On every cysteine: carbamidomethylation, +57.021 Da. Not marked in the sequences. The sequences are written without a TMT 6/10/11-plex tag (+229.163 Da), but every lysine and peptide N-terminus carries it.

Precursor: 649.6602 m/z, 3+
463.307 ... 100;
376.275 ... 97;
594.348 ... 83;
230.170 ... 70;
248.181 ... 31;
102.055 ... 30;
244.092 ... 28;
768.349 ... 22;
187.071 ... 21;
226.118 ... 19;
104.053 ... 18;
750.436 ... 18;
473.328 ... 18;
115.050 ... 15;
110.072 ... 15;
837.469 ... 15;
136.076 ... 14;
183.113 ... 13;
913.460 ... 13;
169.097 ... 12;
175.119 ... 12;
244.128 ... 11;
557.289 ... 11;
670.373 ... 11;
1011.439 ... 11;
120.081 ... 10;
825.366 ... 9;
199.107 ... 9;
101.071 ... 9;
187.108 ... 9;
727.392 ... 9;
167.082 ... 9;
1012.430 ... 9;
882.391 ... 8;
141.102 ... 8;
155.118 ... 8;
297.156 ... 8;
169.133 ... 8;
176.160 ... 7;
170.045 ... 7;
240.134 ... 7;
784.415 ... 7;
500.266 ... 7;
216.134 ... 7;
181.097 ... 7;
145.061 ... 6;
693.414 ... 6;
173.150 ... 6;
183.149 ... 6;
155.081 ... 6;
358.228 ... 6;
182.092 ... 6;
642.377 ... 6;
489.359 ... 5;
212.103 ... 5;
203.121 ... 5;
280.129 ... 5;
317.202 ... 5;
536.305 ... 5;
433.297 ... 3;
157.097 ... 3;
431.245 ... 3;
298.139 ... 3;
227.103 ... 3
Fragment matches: 376.275 -> y1 +K, 463.307 -> y2 +S, 594.348 -> y3 +M, 693.414 -> y4 +V, 750.436 -> y5 +G, 837.469 -> y6 +S, 317.202 -> b1 +S, 431.245 -> b2 +N, 768.349 -> b5 +S[Phospho]GL, 825.366 -> b6 +G, 882.391 -> b7 +G, 1011.439 -> b8 +E, 500.266 -> b3-H3PO4, 557.289 -> b4-H3PO4, 670.373 -> b5-H3PO4, 727.392 -> b6-H3PO4, 784.415 -> b7-H3PO4, 913.460 -> b8-H3PO4, 115.050 -> internal GG, 145.061 -> internal SG, 157.097 -> internal GV, 169.097 -> internal VS-H2O, 187.071 -> internal GE, 187.108 -> internal VS, 226.118 -> internal VSG-H2O, 244.092 -> internal GGE, 244.128 -> internal VSG, 102.055 -> E immonium, 104.053 -> M immonium, 230.170 -> whole tag, 1012.430 -> b8 iso1
Candidate sequences:
  SNS[Phospho]GLGGEVSGVMSK, very strong
Formula: C72[13C]8H138N19[15N]2O30PS; Backbone bonds with an ion: 12 of 14; Precursor neutral mass: 1945.959 Da

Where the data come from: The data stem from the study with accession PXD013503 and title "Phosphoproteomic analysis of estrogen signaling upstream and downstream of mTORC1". Source species: Homo sapiens. Sample details: strain: MCF-7; material: cells; mixed conditions: estrogen; estrogen plus rapamycin. Note that the instrument was Q Exactive.